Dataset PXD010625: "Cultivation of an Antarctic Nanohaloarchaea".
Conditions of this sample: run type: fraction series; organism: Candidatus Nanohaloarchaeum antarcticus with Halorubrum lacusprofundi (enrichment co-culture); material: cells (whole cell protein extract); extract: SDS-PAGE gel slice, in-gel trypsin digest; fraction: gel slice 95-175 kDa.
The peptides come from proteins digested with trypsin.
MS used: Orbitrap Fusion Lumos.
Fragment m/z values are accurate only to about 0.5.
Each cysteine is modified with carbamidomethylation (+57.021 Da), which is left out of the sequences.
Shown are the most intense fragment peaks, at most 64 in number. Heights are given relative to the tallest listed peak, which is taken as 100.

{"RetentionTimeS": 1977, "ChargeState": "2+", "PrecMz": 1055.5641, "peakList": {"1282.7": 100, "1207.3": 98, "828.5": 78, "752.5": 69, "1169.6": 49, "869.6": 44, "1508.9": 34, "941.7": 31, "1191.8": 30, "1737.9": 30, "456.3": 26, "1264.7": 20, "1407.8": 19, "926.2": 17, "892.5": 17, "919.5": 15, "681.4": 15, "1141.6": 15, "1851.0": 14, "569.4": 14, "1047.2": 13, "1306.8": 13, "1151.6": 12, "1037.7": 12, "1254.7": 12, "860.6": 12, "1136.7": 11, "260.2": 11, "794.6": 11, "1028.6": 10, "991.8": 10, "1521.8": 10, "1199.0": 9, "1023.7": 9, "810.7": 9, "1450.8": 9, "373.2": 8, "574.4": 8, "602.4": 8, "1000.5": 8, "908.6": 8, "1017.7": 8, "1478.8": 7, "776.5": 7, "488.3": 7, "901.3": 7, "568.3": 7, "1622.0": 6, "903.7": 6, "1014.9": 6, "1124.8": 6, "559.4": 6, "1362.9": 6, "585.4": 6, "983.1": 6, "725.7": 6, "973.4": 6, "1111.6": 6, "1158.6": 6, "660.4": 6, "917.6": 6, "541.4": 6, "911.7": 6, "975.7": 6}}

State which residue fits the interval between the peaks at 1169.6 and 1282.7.
The residue matching the gap of 113.1 is leucine or isoleucine (L/I), residue mass 113.1.

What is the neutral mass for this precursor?
That works out to 2109.114 Da: (m/z − 1.00728) × 2.

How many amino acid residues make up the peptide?
19 residues long.

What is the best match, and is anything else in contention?
- MKDNITTDHIIPATADILK - 99%

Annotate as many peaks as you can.
b2 or y2 at 260.2; y3 at 373.2; y4 at 488.3; y5-H2O at 541.4; y5 at 559.4; a5 at 574.4; b5-NH3 at 585.4; b5 at 602.4; y6 at 660.4; a7 at 776.5; y8 at 828.5; b16(2+) at 869.6; b8 at 919.5; y17(2+) or b17(2+) at 926.2; y9 at 941.7; a9 at 1028.6; y10-NH3 at 1037.7; a10 at 1141.6; b10-H2O at 1151.6; b10 at 1169.6; y11 at 1191.8; a11 at 1254.7; b11-H2O at 1264.7; b11 at 1282.7; y12 at 1306.8; b12-NH3 at 1362.9; y13 at 1407.8; b13 at 1450.8; y14 at 1508.9; y15 at 1622.0; b16 at 1737.9; y17 or b17 at 1851.0

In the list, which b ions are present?
b5, b8, b10, b11, b13 and b16.

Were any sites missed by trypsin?
1, C-terminal to K2.

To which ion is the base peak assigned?
The peak at m/z 1282.7 belongs to b11, i.e. the first 11 residues (MKDNITTDHII), charge 1+.

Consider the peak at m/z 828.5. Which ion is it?
Ion y8 is the peak at m/z 828.5: the last 8 residues (PATADILK), charge 1+.